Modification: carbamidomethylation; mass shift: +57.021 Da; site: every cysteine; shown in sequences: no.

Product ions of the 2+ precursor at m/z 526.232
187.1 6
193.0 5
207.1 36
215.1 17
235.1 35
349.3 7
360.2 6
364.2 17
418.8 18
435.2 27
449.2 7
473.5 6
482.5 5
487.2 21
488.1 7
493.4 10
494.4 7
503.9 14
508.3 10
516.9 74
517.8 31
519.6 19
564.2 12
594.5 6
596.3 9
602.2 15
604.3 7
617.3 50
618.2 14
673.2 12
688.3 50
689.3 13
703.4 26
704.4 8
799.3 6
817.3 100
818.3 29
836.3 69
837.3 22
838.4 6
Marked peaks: 207.1 [a2]; 235.1 [b2]; 364.2 [b3]; 435.2 [b4]; 516.9 [parent-H2O²⁺]; 617.3 [y5]; 618.2 [y5 isotope]; 688.3 [y6]; 689.3 [y6 isotope]; 799.3 [y7-H2O]; 817.3 [y7]; 818.3 [y7 isotope]
Rank 1: SFEAPEDEK (confident)
Backbone bonds with an ion: 3 of 8
Measured neutral mass: 1050.449 Da
Stretches of unproven order: S1-F2, P5-K9

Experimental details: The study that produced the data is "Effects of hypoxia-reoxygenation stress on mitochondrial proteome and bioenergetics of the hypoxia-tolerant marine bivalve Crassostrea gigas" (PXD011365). Sampled organism(s): Magallana gigas. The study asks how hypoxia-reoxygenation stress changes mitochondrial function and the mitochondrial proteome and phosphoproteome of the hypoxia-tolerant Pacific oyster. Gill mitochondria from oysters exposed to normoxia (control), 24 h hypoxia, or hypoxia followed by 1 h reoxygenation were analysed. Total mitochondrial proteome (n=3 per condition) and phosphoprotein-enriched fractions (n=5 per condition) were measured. Conditions of this sample: material: gill mitochondria; extract: phosphoprotein-enriched mitochondrial proteins. The sample was digested using trypsin. Fragments were measured at unit resolution, so match them within 0.5 m/z.